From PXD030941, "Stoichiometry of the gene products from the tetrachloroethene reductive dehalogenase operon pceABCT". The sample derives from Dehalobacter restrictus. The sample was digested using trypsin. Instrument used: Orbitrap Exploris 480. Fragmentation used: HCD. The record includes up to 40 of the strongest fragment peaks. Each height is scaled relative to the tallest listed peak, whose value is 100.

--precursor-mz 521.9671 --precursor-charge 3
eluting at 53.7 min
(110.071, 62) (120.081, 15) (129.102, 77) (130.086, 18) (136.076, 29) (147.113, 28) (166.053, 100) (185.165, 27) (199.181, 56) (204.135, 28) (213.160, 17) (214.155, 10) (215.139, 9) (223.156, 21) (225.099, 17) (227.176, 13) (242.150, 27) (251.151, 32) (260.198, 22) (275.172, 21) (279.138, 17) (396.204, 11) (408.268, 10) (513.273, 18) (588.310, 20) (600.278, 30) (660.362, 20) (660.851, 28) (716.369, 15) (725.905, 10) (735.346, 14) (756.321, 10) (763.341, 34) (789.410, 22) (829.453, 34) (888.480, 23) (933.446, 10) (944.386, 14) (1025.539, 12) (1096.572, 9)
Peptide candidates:
1. ILQIAHVESANIAGK (99%)
PTMs: none
Theoretical neutral mass: 1562.8780 Da
Error: +0.9 ppm
Bond coverage: 10 of 14
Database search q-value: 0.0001
Protein match: Uncharacterized protein (GQ588_02920, A0A857DHG9)
Residues: 325-339
Measured neutral mass: 1562.879 Da
Order not fixed by the main ion series: Q3-I4, S9-I12
Explained peaks:
mz,ion
129.102,y1-H2O
110.071,imm. H
199.181,a2
204.135,y2
147.113,y1
660.851,y13-NH3++
242.150,internal IAG
888.480,y9
789.410,y8
275.172,y3
660.362,y7
130.086,y1-NH3
513.273,y10++
227.176,b2
1025.539,y10
725.905,y14++
1096.572,y11